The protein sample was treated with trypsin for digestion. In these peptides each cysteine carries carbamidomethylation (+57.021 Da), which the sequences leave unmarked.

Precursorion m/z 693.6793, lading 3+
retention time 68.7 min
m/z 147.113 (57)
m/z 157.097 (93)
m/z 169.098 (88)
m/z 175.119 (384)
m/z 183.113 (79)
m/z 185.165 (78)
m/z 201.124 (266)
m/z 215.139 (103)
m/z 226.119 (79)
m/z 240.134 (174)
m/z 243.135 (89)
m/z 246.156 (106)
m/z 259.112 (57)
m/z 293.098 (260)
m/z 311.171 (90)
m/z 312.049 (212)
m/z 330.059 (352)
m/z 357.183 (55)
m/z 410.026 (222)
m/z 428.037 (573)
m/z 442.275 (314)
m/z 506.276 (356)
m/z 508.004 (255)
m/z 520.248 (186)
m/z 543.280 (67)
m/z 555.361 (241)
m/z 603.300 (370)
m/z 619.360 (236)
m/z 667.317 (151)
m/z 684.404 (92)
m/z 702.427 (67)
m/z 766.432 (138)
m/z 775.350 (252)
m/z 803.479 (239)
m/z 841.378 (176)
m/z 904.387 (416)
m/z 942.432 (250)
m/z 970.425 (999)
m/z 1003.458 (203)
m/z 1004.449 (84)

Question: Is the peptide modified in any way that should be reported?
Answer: Yes, it is modified: oxidation on M15.

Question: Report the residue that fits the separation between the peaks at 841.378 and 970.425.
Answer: For a gap of 129.047, the match is glutamate (E), with residue mass 129.043.

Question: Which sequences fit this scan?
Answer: RAEYFSSELETFLLM[Oxidation]AR 99%

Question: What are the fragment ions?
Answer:
  175.12 y1 +R
  246.16 y2 +A
  506.28 y4 +LM[Oxidation]
  619.36 y5 +L
  766.43 y6 +F
  357.18 b3 +RAE
  520.25 b4 +Y
  667.32 b5 +F
  841.38 b7 +SS
  970.43 b8 +E
  442.28 y4-CH4SO
  555.36 y5-CH4SO
  702.43 y6-CH4SO
  803.48 y7-CH4SO
  942.43 a8

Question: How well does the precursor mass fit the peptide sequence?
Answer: Theoretical m/z 693.6787; mass error +0.9 ppm.

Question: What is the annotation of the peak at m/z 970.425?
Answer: The m/z 970.425 peak is b8, meaning the first 8 residues (RAEYFSSE), charge 1+.

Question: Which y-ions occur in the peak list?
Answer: y1, y2, y4, y5 and y6.

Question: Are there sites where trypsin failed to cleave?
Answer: Yes, 1; the enzyme did not cut after R1.